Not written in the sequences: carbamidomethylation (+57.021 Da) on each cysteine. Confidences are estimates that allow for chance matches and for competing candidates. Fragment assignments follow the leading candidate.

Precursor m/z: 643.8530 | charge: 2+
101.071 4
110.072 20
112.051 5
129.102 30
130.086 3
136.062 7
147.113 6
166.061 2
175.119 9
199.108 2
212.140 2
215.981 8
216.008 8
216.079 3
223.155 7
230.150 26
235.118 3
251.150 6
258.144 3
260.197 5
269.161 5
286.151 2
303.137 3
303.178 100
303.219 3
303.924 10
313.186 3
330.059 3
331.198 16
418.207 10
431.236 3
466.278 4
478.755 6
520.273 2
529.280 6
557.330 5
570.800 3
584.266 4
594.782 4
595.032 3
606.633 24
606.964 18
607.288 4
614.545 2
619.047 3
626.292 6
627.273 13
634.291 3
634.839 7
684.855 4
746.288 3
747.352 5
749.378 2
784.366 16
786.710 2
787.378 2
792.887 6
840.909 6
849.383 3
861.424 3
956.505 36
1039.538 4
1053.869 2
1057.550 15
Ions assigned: y1 = 147.11, y2 = 260.20, y5 = 557.33, y9 = 956.51, y9++ = 478.76, y10 = 1057.55, y10++ = 529.28, b2 = 230.15, b3 = 331.20, b11++ = 570.80, y1-H2O = 129.10, y1-NH3 = 130.09, y10-H2O = 1039.54, y10-H2O++ = 520.27, b2-H2O = 212.14, b3-H2O = 313.19
Peptide: TKTPNTSPAELK, 90%
Mods: none
Formula: C55H95N15O20
Calculated mass: 1285.6878 Da
Precursor error: +2.8 ppm
Explained intensity: 31%
Bonds covered: 5 of 11
Source protein: Vitamin D-binding protein (Gc, P21614)
Residues: 428-439
Protein's organism: Mus musculus
Residues whose order the peaks leave open: T1-K2, P4-S7, P8-E10

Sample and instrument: The biological source of the sample is Mus musculus. Conditions of this sample: genotype: wild type; health: healthy. Peptides were generated by digestion with trypsin. Instrument = Q Exactive HF-X; fragmentation = HCD.